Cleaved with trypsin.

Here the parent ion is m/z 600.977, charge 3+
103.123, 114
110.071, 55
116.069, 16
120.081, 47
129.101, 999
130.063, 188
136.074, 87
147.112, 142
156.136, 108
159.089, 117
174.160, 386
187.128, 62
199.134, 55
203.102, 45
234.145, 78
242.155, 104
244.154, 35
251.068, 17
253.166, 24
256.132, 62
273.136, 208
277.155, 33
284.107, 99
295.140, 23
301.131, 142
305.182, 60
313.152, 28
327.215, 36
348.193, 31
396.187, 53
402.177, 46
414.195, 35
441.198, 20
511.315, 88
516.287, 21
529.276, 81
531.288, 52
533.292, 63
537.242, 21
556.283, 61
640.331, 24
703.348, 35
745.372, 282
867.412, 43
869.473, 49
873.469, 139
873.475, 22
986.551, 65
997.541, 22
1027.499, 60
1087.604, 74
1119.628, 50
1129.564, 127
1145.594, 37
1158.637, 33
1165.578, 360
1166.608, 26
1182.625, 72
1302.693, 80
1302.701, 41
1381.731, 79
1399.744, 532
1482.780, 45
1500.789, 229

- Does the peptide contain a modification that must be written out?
  No.

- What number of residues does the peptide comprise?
  Peptide length = 17 residues.

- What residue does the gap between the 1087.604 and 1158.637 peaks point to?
  The step is 71.033; alanine (A) has residue mass 71.037 and matches it.

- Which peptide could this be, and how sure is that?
    NWTPGSATIKPDVEASK 99%

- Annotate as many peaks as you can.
  129.10 (y1-H2O); 147.11 (y1); 159.09 (imm. W); 234.15 (y2); 273.14 (a2); 301.13 (b2); 305.18 (y3); 313.15 (int. PGSA); 402.18 (b3); 414.20 (int. PGSAT); 441.20 (int. PDVE); 533.29 (y5); 745.37 (y7); 873.47 (y8); 986.55 (y9); 1087.60 (y10); 1158.64 (y11); 1302.69 (y13); 1381.73 (y14-H2O); 1399.74 (y14); 1482.78 (y15-H2O); 1500.79 (y15)

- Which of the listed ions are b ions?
  b2 and b3.